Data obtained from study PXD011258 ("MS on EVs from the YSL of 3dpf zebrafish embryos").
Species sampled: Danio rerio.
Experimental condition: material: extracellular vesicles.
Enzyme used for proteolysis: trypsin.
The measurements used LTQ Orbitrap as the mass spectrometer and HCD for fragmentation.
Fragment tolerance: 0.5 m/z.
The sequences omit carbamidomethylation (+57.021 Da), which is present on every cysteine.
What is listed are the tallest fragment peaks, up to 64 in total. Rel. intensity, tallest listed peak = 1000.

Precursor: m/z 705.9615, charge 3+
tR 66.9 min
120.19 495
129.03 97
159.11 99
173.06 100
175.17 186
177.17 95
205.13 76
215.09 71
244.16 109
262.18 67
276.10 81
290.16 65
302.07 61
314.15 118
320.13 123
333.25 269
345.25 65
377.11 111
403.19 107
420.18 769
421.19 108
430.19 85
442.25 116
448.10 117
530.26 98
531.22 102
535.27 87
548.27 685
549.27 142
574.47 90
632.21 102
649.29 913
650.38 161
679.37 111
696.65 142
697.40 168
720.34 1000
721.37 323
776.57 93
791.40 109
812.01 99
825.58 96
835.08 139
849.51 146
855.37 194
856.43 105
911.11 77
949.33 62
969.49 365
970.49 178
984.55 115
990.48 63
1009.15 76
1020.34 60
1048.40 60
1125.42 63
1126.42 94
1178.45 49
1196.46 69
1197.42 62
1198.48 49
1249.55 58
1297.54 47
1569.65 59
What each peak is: y1 175.17 | y2 290.16 | y5 649.29 | y6 720.34 | y13^2 791.40 | y14^2 835.08 | y16^2 949.33 | b3 320.13 | b5 535.27 | b3-H2O 302.07 | b4-H2O 430.19 | a1 120.19 | a4 420.18 | b6-H2O or y5-NH3 632.21 | y5+i 650.38 | y6+i 721.37
ID: M[Oxidation]ATQSDLMELEMAM[Oxidation]DPDR (0.98)
Modifications: oxidation on M1 and oxidation on M14; Theoretical neutral mass: 2114.8629 Da; Precursor error: -0.1 ppm; Intensity explained: 45%; Backbone bonds with an ion: 8 of 17; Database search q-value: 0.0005; Organism: Danio rerio; Precursor neutral mass: 2114.863 Da